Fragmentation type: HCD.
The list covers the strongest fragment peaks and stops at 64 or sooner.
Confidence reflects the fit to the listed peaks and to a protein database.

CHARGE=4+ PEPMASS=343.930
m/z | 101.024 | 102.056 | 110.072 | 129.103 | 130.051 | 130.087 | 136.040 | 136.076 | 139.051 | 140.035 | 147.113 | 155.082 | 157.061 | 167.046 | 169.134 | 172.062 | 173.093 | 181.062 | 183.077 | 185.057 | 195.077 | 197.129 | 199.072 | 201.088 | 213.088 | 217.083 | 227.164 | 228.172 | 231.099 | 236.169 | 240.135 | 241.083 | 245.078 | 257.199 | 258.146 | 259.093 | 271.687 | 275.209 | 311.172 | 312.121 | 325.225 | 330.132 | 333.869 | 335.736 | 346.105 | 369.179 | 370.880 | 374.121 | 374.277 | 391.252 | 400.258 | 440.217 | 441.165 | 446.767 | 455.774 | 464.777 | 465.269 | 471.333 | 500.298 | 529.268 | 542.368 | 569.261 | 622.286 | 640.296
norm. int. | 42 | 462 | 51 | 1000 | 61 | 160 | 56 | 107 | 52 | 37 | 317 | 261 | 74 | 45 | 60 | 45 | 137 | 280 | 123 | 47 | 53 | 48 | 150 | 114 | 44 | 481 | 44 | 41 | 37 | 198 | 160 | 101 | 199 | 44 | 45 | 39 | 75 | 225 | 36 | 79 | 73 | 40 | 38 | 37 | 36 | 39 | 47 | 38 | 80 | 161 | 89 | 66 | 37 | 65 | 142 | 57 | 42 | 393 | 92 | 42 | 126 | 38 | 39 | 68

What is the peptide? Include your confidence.
- DEEAEEKAPVKK	99%

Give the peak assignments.
129.103: y1-H2O, 217.083: a2, 102.056: immonium E, 471.333: y4, 147.113: y1, 275.209: y2, 245.078: b2, 236.169: y4²⁺, 391.252: y7-H2O²⁺, 130.087: y1-NH3, 455.774: y8-H2O²⁺, 542.368: y5, 500.298: y9²⁺, 400.258: y7²⁺, 374.277: y3, 312.121: internal-EEA-H2O, 271.687: y5²⁺, 325.225: internal-PVK, 464.777: y8²⁺, 257.199: y2-H2O, 330.132: internal-EEA, 333.869: y9³⁺, 374.121: b3, 335.736: y6²⁺

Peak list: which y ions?
y1, y2, y3, y4, y5, y6, y7, y8 and y9.

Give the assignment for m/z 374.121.
Ion: b3. m/z: 374.121. Corresponds to the first 3 residues (DEE), charge 1+.

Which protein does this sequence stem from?
Nucleophosmin (NPM1, P06748), residues 183 to 194.

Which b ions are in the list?
b2 and b3.